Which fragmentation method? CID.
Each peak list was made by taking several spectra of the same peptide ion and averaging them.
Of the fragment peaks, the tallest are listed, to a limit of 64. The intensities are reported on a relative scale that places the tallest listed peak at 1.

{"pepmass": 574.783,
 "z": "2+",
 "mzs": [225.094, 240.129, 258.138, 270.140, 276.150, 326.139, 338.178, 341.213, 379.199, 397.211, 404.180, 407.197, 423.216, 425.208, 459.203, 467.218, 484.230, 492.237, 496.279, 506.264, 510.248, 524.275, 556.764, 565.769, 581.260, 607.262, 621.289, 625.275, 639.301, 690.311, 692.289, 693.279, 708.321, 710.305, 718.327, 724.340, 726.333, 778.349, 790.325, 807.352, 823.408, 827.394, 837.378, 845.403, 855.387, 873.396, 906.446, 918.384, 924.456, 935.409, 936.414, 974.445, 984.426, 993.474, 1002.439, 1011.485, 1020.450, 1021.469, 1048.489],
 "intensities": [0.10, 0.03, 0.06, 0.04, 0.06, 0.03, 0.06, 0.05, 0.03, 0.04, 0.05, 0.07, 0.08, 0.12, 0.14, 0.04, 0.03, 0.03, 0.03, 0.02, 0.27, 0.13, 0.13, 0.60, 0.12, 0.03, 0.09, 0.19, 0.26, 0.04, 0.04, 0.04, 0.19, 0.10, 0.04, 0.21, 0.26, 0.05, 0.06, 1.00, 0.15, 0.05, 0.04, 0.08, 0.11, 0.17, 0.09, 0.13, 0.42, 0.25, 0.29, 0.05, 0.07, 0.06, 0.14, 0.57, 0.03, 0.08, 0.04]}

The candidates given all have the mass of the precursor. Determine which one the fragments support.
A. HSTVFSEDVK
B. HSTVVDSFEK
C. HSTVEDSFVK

B (HSTVVDSFEK).

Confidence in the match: near certain, 99%
Ion assignments: {"565.77": "prec-H2O++", "1011.49": "y9", "924.46": "y8", "510.25": "y4", "639.30": "b6", "726.33": "b7", "724.34": "y6", "625.28": "y5", "708.32": "b7-H2O", "873.40": "b8", "823.41": "y7", "1002.44": "b9", "524.28": "b5", "425.21": "b4", "855.39": "b8-H2O", "225.09": "b2", "621.29": "b6-H2O", "906.45": "y8-H2O", "845.40": "a8", "423.22": "y3", "984.43": "b9-H2O", "407.20": "b4-H2O", "276.15": "y2", "258.14": "y2-H2O", "993.47": "y9-H2O", "974.45": "a9", "397.21": "a4", "326.14": "b3", "496.28": "a5", "607.26": "y5-H2O", "492.24": "y4-H2O"}